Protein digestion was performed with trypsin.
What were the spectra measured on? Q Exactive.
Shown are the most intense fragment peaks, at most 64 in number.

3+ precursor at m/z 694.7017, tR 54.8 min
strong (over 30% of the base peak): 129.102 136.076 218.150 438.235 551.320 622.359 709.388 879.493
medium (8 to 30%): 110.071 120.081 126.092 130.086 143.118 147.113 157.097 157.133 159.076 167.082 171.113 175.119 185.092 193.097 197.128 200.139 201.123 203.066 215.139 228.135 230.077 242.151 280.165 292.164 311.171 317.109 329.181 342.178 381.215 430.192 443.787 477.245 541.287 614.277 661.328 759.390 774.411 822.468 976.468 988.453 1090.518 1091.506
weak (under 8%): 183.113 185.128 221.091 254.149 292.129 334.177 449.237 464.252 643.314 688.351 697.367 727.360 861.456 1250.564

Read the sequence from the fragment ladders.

The 3+ precursor at m/z 694.7017 corresponds to a neutral mass of 2081.083 Da.

y series from the C-terminal end, starting value H2O + H+ (19.018):
y1 147.113: +128.095 = K
y2 218.150: +71.037 = A
y3 381.215: +163.065 = Y
y4 438.235: +57.020 = G
y5 551.320: +113.085 = L/I
y6 622.359: +71.039 = A
y7 709.388: +87.029 = S
y8 822.468: +113.080 = L/I
y9 879.493: +57.025 = G
Last y -> MH+ (whole peptide): 1202.60 = a stretch of undetermined residues

b series, N-terminal end first, starting from the mass of a proton (1.007):
b2 292.164: +291.157 = perhaps K + Y (order unknown)
b4 477.245: +185.081 = perhaps A + N, or G + Q (order unknown)
b6 661.328: +184.083 = perhaps P + S (order unknown)
b7 774.411: +113.083 = L/I
b8 861.456: +87.045 = S
b9 976.468: +115.012 = D
b10 1090.518: +114.050 = N

From b 1090.518, y 879.493 and the neutral mass: 113.09 = L/I

These singly charged ions give only part of the sequence: [291.157][185.081][184.083]LSDNLGLSALGYAK. L stands for leucine or isoleucine, which have the same mass.

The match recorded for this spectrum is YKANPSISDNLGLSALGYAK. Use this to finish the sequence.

291.157 Da is YK, whose residues add up to 291.158.
185.081 Da is AN, whose residues add up to 185.080.
184.083 Da is PS, whose residues add up to 184.085.
The peptide's calculated mass is 2081.079 Da.

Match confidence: 0.99
Labelled peaks: 129.102 y1-H2O | 130.086 y1-NH3 | 136.076 Y immonium | 143.118 LG-CO internal | 147.113 y1 | 157.097 PS-CO internal | 157.133 AL-CO internal | 159.076 SA internal | 167.082 PS-H2O internal | 171.113 LG internal | 185.092 PS internal | 185.128 AL internal | 193.097 GY-CO internal | 200.139 y2-H2O | 201.123 y2-NH3 | 203.066 SD internal | 218.150 y2 | 221.091 GY internal | 228.135 NL internal | 230.077 DN internal | 242.151 ALG internal | 292.129 GYA internal | 292.164 b2 | 317.109 SDN internal | 329.181 GLSA internal | 334.177 LGY internal | 381.215 y3 | 430.192 ISDN internal | 438.235 y4 | 477.245 b4 | 551.320 y5 | 614.277 PSISDN internal | 622.359 y6 | 643.314 b6-H2O | 661.328 b6 | 709.388 y7 | 774.411 b7 | 822.468 y8 | 861.456 b8 | 879.493 y9 | 976.468 b9 | 1090.518 b10
Further peaks fit a co-eluting peptide: ELASYGDVYVNDAFGTAHR [z=3] - 175.119 y1 | 541.287 y5 | 688.351 y6 | 759.390 y7 | 988.453 y9